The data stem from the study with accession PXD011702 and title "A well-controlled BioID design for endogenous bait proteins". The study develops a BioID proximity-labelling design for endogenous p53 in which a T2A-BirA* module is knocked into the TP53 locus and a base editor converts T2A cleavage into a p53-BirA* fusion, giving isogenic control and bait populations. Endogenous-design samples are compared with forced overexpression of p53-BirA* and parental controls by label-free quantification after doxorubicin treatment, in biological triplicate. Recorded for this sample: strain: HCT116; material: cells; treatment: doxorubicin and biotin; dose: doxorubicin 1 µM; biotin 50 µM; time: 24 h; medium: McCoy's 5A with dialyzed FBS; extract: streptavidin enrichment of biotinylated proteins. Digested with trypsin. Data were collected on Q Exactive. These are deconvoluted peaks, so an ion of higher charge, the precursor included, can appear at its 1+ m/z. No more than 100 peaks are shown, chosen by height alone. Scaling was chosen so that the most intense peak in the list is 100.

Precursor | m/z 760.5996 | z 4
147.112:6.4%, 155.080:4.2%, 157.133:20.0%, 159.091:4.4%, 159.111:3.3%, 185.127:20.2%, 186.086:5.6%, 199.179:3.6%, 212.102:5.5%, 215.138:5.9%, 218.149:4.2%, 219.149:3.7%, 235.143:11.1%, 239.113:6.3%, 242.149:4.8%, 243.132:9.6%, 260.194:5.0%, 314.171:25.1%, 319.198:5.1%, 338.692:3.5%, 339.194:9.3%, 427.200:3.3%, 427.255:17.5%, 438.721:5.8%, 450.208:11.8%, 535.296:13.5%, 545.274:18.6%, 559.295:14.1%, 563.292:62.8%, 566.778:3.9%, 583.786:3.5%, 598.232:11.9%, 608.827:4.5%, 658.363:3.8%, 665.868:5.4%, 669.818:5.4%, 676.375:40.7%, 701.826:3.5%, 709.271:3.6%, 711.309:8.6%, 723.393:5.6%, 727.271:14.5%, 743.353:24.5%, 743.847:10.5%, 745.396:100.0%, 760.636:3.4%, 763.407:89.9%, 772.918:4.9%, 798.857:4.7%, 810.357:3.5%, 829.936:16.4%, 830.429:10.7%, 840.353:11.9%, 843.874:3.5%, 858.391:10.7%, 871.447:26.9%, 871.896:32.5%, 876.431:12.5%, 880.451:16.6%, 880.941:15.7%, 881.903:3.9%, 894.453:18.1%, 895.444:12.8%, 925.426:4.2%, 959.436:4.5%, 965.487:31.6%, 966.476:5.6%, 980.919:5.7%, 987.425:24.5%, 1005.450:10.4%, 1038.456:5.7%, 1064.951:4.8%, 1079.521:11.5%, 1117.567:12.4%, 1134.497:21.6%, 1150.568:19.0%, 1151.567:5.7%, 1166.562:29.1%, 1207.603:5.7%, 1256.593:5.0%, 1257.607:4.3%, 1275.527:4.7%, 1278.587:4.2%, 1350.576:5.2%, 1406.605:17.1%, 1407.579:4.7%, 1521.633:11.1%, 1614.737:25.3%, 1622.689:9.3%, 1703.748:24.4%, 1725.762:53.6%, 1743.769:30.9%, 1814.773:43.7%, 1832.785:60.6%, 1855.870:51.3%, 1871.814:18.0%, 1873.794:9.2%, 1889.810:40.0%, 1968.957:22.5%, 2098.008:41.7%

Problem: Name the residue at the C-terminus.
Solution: It is lysine (K).

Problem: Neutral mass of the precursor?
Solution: 3038.369 Da, calculated as (m/z − 1.00728) × 4.

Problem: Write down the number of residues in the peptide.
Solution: A total of 27 residues.

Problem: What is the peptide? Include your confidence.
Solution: {"HTGPGILSMANAGPNTNGSQFFIC(+305.07)TAK": "90%"}

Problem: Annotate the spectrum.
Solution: 745.40: b8-H2O, 763.41: b8, 563.29: b6, 1832.79: y14, 1814.77: y14-H2O, 676.38: b7, 1889.81: y15, 965.49: b10, 987.43: y6, 1134.50: y7, 1150.57: b12, 545.27: b6-H2O, 894.45: b9, 1871.81: y15-H2O, 1406.61: y10, 727.27: y4, 535.30: a6, 876.43: b9-H2O, 840.35: y5, 450.21: b5, 1079.52: b11, 147.11: y1, 239.11: b2, 438.72: b9-H2O(2+), 980.92: y16(2+), 1207.60: b13, 1151.57: b12 13C, 186.09: int. AN, 212.10: int. PN, 319.20: y3, 1064.95: y18-NH3(2+), 218.15: y2, 155.08: int. GP, 566.78: b12-H2O(2+), 658.36: b7-H2O, 709.27: y4-H2O, 338.69: b7(2+)